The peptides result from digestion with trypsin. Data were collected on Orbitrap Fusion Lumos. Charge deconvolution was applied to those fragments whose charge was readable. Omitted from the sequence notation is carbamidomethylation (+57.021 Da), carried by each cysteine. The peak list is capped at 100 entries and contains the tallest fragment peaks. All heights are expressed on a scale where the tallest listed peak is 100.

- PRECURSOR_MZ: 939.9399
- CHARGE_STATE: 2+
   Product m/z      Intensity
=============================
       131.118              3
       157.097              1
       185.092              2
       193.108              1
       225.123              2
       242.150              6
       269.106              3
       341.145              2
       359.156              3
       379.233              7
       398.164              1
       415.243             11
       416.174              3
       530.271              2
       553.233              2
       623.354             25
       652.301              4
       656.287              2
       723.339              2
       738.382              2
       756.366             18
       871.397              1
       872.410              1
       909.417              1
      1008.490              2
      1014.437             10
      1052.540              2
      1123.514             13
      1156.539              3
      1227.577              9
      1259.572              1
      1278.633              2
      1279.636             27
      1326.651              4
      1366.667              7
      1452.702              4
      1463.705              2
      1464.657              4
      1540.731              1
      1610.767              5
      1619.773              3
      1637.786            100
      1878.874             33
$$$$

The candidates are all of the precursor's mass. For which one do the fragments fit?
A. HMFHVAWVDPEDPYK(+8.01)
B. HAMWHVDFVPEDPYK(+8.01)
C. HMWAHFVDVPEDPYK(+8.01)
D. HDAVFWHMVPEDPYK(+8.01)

Option: A; peptide: HMFHVAWVDPEDPYK(+8.01).

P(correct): 99%
Assignments:
mz,ion
269.106,b2
398.164,b3-18
415.243,y3
416.174,b3
530.271,y4
553.233,b4
652.301,b5
723.339,b6
756.366,y6
871.397,y7
909.417,b7
1008.490,b8
1123.514,b9
1156.539,y9
1227.577,y10
1326.651,y11
1463.705,y12
1610.767,y13
1878.874,p